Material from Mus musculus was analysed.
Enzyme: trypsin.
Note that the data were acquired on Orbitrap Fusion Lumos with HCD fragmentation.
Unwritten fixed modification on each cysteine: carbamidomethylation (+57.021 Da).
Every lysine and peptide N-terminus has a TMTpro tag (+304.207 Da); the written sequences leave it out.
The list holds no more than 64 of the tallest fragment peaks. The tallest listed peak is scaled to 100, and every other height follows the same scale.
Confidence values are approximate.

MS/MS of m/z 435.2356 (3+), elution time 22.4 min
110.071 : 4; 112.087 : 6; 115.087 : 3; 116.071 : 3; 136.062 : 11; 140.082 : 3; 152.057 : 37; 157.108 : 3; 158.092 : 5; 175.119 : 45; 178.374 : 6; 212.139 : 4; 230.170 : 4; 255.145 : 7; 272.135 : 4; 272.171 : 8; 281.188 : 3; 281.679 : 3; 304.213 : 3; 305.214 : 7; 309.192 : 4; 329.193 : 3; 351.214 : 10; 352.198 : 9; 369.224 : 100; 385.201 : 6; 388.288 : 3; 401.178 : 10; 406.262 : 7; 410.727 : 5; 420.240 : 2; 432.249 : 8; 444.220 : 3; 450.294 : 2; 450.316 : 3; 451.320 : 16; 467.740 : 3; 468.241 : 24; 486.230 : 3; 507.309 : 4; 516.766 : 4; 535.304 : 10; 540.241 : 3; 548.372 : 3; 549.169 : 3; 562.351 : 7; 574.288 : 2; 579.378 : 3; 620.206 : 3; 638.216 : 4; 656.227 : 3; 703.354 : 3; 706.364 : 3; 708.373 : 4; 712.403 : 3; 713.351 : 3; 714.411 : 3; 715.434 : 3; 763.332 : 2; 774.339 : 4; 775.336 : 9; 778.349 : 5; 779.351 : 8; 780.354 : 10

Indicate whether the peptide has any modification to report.
The answer is no.

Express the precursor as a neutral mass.
(m/z − 1.00728) × 3 = 1302.685 Da.

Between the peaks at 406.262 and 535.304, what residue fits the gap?
A difference of 129.042 is observed; it matches glutamate (E), residue mass 129.043.

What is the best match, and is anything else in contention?
  TEERDPPR, 99%

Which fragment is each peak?
175.119: y1
272.171: y2
369.224: y3
385.201: y6^2
406.262: b1
535.304: b2
410.727: b4^2
468.241: b5^2
516.766: b6^2
157.108: y1-H2O
158.092: y1-NH3
255.145: y2-NH3
351.214: y3-H2O
352.198: y3-NH3
507.309: a2
272.135: int(RD)
401.178: int(ERD)
112.087: R-NH3 immonium
305.214: tag ion

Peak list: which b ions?
b1, b2, b4, b5 and b6.